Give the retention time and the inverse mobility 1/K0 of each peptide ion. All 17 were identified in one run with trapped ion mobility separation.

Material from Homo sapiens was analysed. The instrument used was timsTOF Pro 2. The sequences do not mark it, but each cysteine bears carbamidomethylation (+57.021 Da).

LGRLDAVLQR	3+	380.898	20.6	0.709
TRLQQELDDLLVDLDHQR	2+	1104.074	45.8	1.226
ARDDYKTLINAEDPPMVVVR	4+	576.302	33.6	0.852
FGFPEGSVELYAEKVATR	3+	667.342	40.1	0.901
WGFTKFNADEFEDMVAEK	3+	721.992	44.0	0.856
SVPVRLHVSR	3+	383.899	10.6	0.714
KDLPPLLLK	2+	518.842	25.3	0.865
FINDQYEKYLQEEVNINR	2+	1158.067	38.4	1.221
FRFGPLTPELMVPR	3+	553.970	43.9	0.844
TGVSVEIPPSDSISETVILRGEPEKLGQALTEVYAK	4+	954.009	48.1	1.076
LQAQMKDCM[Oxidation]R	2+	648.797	7.7	0.944
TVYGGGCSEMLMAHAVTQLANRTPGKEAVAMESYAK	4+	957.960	39.5	1.088
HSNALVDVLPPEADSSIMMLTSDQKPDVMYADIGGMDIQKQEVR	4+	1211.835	49.4	1.214
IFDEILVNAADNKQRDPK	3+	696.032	27.2	0.946
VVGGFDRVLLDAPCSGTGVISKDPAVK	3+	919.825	37.0	1.159
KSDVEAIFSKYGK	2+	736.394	20.5	1.006
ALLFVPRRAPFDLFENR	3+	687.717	44.1	0.909